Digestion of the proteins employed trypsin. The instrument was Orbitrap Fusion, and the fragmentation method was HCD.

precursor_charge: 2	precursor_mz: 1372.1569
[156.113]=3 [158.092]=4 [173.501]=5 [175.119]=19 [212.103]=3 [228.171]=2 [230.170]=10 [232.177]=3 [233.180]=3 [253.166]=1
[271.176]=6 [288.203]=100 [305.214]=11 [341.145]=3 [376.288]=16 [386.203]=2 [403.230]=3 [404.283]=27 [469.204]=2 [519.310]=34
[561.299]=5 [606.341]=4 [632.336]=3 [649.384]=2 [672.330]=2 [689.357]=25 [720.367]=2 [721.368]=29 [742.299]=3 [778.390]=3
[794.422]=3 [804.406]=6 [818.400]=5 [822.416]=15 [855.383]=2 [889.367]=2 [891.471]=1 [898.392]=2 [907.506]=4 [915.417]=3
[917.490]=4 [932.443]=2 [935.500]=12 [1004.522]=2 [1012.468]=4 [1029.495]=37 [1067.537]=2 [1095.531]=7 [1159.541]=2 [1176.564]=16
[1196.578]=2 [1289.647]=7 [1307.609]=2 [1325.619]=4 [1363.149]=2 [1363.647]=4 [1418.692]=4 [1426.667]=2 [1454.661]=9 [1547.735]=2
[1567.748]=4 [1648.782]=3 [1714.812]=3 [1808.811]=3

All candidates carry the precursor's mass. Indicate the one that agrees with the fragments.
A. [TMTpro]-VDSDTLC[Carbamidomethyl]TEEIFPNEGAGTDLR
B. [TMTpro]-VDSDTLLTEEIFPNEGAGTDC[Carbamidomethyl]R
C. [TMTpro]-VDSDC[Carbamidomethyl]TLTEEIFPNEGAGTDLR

Which one? A, [TMTpro]-VDSDTLC[Carbamidomethyl]TEEIFPNEGAGTDLR. Matched fragment ions of the b and y series: 27 for A, 8 for B and 24 for C.

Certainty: 99%
Annotation:
- y1, 175.119
- y2, 288.203
- y3, 403.230
- y5, 561.299
- y6, 632.336
- y7, 689.357
- y8, 818.400
- y9, 932.443
- y10, 1029.495
- y11, 1176.564
- y12, 1289.647
- y13, 1418.692
- y14, 1547.735
- y15, 1648.782
- y16, 1808.811
- b1, 404.283
- b2, 519.310
- b3, 606.341
- b4, 721.368
- b5, 822.416
- b6, 935.500
- b7, 1095.531
- b8, 1196.578
- b9, 1325.619
- b10, 1454.661
- b11, 1567.748
- b12, 1714.812
- y1-NH3, 158.092
- y2-NH3, 271.176
- y3-NH3, 386.203
- y7-NH3, 672.330
- y9-NH3, 915.417
- y10-NH3, 1012.468
- y11-NH3, 1159.541
- b5-H2O, 804.406
- b6-H2O, 917.490
- b9-H2O, 1307.609
- a1, 376.288
- a5, 794.422
- a6, 907.506
- a7, 1067.537
- a10, 1426.667
- precursor-H2O²⁺, 1363.149
- precursor-NH3²⁺, 1363.647
- internal PN, 212.103
- internal PNE, 341.145
- internal PNEGA, 469.204
- intact tag, 305.214